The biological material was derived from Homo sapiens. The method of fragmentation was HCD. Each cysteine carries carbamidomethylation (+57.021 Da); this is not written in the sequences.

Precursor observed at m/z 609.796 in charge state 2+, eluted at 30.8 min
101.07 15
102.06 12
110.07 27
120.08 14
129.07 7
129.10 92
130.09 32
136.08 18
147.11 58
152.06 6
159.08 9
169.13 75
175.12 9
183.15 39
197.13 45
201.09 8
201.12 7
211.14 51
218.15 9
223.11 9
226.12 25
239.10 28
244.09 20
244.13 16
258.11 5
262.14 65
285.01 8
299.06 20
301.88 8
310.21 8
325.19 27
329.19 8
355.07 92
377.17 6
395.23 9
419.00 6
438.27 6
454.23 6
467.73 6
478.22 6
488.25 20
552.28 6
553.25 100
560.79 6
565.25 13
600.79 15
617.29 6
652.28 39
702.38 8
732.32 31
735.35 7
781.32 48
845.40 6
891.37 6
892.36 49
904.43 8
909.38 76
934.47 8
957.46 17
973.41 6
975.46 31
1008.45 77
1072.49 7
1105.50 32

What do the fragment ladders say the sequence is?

With a charge of 2+, the precursor at m/z 609.796 amounts to 1217.577 Da as a neutral molecule.

y series, read from the C-terminus, beginning at water plus a proton (19.018):
y1 147.11: +128.09 = K
y2 262.14: +115.03 = D
y3 377.17: +115.03 = D
y4 478.22: +101.05 = T
y5 565.25: +87.03 = S
y6 652.28: +87.03 = S
y7 781.32: +129.04 = E
y8 909.38: +128.06 = Q
y9 1008.45: +99.07 = V
y10 1105.50: +97.05 = P
Remainder from the last y ion to MH+: 113.08 = L/I

b ions, from the N-terminus, starting at a proton (1.007):
b2 211.14: +210.13 = a gap that could be L/I + P
b3 310.21: +99.07 = V
b4 438.27: +128.06 = Q
b(n) 957.46: +519.19 = a gap, left open
b(n) 1072.49: +115.03 = D
Whole peptide (MH+, less water) minus the last b ion: 128.08 = K

Assigned peptide LPVQESSTDDK, theoretical mass 1217.578 Da. Telling L from I takes more than these masses.

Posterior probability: 0.99
Annotation: 101.07: immonium Q, 102.06: immonium E, 129.10: y1-H2O, 130.09: y1-NH3, 147.11: y1, 169.13: int. PV-CO, 183.15: a2, 197.13: int. PV, 211.14: b2, 244.13: y2-H2O, 258.11: int. QE, 262.14: y2, 310.21: b3, 325.19: int. PVQ, 377.17: y3, 438.27: b4, 454.23: int. PVQE, 478.22: y4, 553.25: y10++, 565.25: y5, 600.79: p-H2O++, 652.28: y6, 781.32: y7, 891.37: y8-H2O, 892.36: y8-NH3, 909.38: y8, 957.46: b9, 1008.45: y9, 1072.49: b10, 1105.50: y10